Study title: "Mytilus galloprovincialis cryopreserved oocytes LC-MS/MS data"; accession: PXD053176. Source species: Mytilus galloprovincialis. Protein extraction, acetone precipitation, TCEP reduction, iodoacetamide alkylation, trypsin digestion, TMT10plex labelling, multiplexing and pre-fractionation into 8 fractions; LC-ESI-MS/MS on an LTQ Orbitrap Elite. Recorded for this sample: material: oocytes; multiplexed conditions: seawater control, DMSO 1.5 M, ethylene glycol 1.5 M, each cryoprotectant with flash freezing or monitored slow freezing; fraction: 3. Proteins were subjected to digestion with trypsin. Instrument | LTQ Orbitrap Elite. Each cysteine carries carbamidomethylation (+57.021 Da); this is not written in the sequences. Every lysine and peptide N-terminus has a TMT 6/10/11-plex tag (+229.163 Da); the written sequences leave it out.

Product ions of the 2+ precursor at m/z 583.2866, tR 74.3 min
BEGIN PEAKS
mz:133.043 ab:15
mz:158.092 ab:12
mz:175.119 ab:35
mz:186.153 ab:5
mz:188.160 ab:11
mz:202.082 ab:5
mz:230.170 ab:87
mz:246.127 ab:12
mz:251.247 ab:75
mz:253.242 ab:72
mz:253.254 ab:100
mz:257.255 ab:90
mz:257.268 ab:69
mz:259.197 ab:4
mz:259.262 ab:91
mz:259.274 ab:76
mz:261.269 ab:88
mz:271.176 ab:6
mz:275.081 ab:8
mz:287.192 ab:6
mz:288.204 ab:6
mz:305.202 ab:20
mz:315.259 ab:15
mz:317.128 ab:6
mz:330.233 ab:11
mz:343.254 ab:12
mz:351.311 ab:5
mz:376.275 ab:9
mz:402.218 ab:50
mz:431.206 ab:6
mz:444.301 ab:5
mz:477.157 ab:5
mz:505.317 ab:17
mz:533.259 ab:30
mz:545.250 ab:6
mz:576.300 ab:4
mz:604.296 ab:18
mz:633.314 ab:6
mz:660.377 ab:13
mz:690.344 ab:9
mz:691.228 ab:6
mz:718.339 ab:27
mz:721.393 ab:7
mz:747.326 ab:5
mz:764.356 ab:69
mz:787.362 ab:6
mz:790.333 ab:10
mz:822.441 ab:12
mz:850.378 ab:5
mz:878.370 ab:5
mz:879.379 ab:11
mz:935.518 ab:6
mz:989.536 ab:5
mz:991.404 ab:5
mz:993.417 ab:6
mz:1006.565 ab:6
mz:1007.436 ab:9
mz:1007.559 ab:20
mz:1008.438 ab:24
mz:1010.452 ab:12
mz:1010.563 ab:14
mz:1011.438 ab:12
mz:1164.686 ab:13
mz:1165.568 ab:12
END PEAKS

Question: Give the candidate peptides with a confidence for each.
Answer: GN(deam)MANCIR
How sure: 99%

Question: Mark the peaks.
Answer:
230.17: cleaved tag
764.36: y6
402.22: b2
175.12: y1
533.26: b3
718.34: b5
604.30: b4
133.04: Imm-C(cam)
1165.57: p
158.09: y1-NH3
879.38: y7
690.34: a5
287.19: b1
317.13: int. MAN
271.18: y2-NH3
431.21: y3-NH3
545.25: y4-NH3
633.31: y5
288.20: y2
878.37: b6
850.38: a6
477.16: int. MANC
747.33: y6-NH3
576.30: a4
259.20: a1